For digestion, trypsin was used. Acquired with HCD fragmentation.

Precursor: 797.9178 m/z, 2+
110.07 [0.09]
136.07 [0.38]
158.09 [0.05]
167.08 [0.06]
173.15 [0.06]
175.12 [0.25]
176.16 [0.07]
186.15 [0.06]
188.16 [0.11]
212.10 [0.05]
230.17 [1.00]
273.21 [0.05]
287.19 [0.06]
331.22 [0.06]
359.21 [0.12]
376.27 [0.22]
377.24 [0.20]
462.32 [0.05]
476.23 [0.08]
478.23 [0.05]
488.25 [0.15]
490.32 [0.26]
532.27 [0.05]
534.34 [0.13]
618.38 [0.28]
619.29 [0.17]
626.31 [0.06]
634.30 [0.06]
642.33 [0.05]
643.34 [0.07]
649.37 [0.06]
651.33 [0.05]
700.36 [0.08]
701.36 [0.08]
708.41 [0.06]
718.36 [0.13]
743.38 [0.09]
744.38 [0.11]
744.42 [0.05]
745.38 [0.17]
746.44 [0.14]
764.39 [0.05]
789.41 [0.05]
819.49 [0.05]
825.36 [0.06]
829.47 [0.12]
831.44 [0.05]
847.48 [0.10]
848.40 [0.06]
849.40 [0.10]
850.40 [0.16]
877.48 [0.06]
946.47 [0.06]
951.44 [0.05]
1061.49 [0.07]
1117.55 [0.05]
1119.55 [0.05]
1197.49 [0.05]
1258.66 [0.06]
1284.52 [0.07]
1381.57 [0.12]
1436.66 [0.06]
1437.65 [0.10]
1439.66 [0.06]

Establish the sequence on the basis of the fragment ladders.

In neutral form, the 2+ precursor at m/z 797.9178 has a mass of 1593.821 Da.

y ions, from the C-terminus, starting at water plus a proton (19.018):
y1 376.27: +357.25 = K(+229.16)
y3 534.34: +158.07 = maybe A + S, or G + T; order not shown
y4 649.37: +115.03 = D
y5 764.39: +115.02 = D
y6 877.48: +113.09 = L/I
Delta (MH+ - last y): 717.35 = an unread stretch

The b ladder begins at 1.007 (a proton) and is read from the N-terminus:
b1 359.21: +358.20 = E with the terminal +229.16
b2 488.25: +129.04 = E
b3 619.29: +131.04 = M
b4 718.36: +99.07 = V
b5 831.44: +113.08 = L/I
b6 946.47: +115.03 = D
b7 1061.49: +115.02 = D
Between the last b ion and the whole peptide (MH+ - H2O): 515.33 = an unread stretch

Combined: [TMT6plex]-EEMVLDD{158.07}K[TMT6plex]. These steps give only the mass of each gap. Read L as L or I.

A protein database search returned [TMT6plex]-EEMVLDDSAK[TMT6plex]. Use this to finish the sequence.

158.07 Da is SA, whose residues add up to 158.069.
Its calculated mass is 1593.833 Da, and the precursor gives 1593.821.

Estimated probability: 0.99
Identified fragments: 230.17: cleaved tag; 376.27: y_1; 619.29: b_3; 488.25: b_2; 534.34: y_3; 718.36: b_4; 359.21: b_1; 1061.49: b_7; 877.48: y_6; 946.47: b_6; 331.22: a_1; 649.37: y_4; 764.39: y_5; 831.44: b_5